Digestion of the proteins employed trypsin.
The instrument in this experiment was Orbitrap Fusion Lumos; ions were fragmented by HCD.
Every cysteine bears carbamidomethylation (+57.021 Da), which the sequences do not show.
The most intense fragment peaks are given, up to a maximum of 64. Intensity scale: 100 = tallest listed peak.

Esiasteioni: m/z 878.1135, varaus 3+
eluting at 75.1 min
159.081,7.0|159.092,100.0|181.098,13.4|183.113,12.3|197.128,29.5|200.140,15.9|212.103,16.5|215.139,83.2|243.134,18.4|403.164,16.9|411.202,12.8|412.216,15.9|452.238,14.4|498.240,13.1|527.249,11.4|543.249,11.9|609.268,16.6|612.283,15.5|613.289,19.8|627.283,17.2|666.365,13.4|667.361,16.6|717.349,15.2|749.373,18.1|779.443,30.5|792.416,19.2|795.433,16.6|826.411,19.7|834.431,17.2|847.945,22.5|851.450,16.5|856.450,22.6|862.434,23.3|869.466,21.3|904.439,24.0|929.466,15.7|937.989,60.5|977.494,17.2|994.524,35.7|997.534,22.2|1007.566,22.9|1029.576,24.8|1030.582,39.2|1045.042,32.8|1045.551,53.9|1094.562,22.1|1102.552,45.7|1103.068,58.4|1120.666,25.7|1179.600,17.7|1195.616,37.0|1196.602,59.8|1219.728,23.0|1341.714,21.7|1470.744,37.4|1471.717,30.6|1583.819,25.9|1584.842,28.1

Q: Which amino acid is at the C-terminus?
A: Residue: lysine (K).

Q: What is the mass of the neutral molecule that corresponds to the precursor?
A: First m/z − 1.00728, then × 3: 2631.319 Da.

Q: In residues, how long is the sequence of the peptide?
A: Number of residues: 21.

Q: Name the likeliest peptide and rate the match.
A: ELWDTLYQLETDKFEFGEKLK
Match confidence: 0.99
Competing matches: none close

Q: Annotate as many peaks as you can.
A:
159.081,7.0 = unassigned|159.092,100.0 = imm. W|181.098,13.4 = unassigned|183.113,12.3 = unassigned|197.128,29.5 = unassigned|200.140,15.9 = unassigned|212.103,16.5 = unassigned|215.139,83.2 = a2|243.134,18.4 = b2|403.164,16.9 = unassigned|411.202,12.8 = b3-H2O|412.216,15.9 = unassigned|452.238,14.4 = unassigned|498.240,13.1 = unassigned|527.249,11.4 = unassigned|543.249,11.9 = unassigned|609.268,16.6 = unassigned|612.283,15.5 = unassigned|613.289,19.8 = unassigned|627.283,17.2 = b5-H2O|666.365,13.4 = unassigned|667.361,16.6 = unassigned|717.349,15.2 = unassigned|749.373,18.1 = unassigned|779.443,30.5 = unassigned|792.416,19.2 = y13²⁺|795.433,16.6 = unassigned|826.411,19.7 = unassigned|834.431,17.2 = unassigned|847.945,22.5 = y14-NH3²⁺|851.450,16.5 = unassigned|856.450,22.6 = y14²⁺|862.434,23.3 = unassigned|869.466,21.3 = unassigned|904.439,24.0 = unassigned|929.466,15.7 = y15-NH3²⁺|937.989,60.5 = y15²⁺|977.494,17.2 = unassigned|994.524,35.7 = y16²⁺|997.534,22.2 = y8|1007.566,22.9 = unassigned|1029.576,24.8 = unassigned|1030.582,39.2 = unassigned|1045.042,32.8 = y17²⁺|1045.551,53.9 = y17²⁺ iso1|1094.562,22.1 = unassigned|1102.552,45.7 = y18²⁺|1103.068,58.4 = unassigned|1120.666,25.7 = unassigned|1179.600,17.7 = unassigned|1195.616,37.0 = y19²⁺|1196.602,59.8 = unassigned|1219.728,23.0 = unassigned|1341.714,21.7 = y11|1470.744,37.4 = y12|1471.717,30.6 = unassigned|1583.819,25.9 = y13|1584.842,28.1 = unassigned